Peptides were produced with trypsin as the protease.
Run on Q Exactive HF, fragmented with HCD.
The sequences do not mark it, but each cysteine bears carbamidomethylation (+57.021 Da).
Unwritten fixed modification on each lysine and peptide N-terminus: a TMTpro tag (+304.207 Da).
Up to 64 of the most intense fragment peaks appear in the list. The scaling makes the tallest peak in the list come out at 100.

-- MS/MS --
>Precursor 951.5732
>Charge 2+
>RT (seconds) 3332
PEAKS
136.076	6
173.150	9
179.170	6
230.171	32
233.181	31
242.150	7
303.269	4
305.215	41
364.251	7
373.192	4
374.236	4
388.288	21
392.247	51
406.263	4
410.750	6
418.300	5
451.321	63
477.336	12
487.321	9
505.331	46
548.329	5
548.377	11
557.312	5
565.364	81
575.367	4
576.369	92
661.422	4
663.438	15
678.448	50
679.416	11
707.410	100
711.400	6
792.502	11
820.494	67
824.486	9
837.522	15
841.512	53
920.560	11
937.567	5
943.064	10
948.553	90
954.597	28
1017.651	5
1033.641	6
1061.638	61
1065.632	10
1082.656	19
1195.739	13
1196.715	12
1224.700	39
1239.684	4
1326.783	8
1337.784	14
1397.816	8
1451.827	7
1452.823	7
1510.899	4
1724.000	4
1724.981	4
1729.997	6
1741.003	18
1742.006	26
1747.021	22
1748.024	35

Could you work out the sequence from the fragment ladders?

With a charge of 2+, the precursor at m/z 951.5732 amounts to 1901.132 Da as a neutral molecule.

y ladder (C-terminus first), start = water + proton (19.018):
y1 451.321: +432.303 = K(+304.21)
y2 565.364: +114.043 = N
y3 678.448: +113.084 = L/I
y4 841.512: +163.064 = Y
y5 954.597: +113.085 = L/I
y6 1082.656: +128.059 = Q
y7 1195.739: +113.083 = L/I
y8 1326.783: +131.044 = M
y9 1397.816: +71.033 = A
y10 1510.899: +113.083 = L/I
The last y ion falls 391.24 short of MH+, which corresponds to S with the terminal +304.21

b series, reading in from the N-terminus, initial value a proton (1.007):
b1 392.247: +391.240 = S with the terminal +304.21
b2 505.331: +113.084 = L/I
b3 576.369: +71.038 = A
b4 707.410: +131.041 = M
b5 820.494: +113.084 = L/I
b6 948.553: +128.059 = Q
b7 1061.638: +113.085 = L/I
b8 1224.700: +163.062 = Y
b9 1337.784: +113.084 = L/I
b10 1451.827: +114.043 = N
Last b ion to MH+ minus water: 432.30 = K(+304.21)

Sequence matched: SLAMLQLYINK (theoretical mass 1901.131 Da). The mass differences alone cannot distinguish L from I.

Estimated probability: 0.99
Labelled peaks: {"y1": 451.32, "y2": 565.36, "y3": 678.45, "y4": 841.51, "y5": 954.60, "y6": 1082.66, "y7": 1195.74, "y8": 1326.78, "y9": 1397.82, "y10": 1510.90, "b1": 392.25, "b2": 505.33, "b3": 576.37, "b4": 707.41, "b5": 820.49, "b6": 948.55, "b7": 1061.64, "b8": 1224.70, "b9": 1337.78, "b10": 1451.83, "y3-NH3": 661.42, "y4-NH3": 824.49, "y5-NH3": 937.57, "y6-NH3": 1065.63, "b2-H2O": 487.32, "a1": 364.25, "a2": 477.34, "a3": 548.38, "a4": 679.42, "a5": 792.50, "a6": 920.56, "a7": 1033.64, "precursor-NH3^2": 943.06, "LQ internal": 242.15, "MLQ internal": 373.19, "imm(Y)": 136.08, "tag ion": 305.22, "b10 iso1": 1452.82}